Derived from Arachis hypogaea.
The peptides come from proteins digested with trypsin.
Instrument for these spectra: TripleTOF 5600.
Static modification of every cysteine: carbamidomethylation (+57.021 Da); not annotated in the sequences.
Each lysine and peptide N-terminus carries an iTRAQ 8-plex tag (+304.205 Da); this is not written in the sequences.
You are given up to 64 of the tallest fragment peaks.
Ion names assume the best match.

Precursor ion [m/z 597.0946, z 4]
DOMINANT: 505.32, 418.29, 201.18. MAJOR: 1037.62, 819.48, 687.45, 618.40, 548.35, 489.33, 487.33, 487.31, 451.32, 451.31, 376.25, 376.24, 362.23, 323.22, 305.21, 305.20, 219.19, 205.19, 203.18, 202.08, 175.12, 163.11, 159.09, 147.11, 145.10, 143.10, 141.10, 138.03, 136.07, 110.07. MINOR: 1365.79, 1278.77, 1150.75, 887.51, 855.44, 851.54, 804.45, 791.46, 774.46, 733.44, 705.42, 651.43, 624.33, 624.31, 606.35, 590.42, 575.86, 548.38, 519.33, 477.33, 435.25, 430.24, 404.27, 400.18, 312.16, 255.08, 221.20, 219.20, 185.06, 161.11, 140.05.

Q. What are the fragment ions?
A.
305.21	whole tag
418.29	b1
451.32	y1
477.33	a2
487.33	b2-H2O
505.32	b2
519.33	y6^2
548.38	y2
575.86	y7^2
590.42	a3
618.40	b3
687.45	b4-H2O
705.42	b4
819.48	b5
851.54	y4
1037.62	y6
1278.77	y8
1365.79	y9

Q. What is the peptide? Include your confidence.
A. LSLSNSNSQISVFRPK
Probability: 99%

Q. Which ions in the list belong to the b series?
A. b1, b2, b3, b4 and b5.

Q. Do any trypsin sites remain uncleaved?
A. None present.

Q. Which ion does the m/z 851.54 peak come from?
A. mz=851.54; ion=y4; description=the last 4 residues (FRPK), charge 1+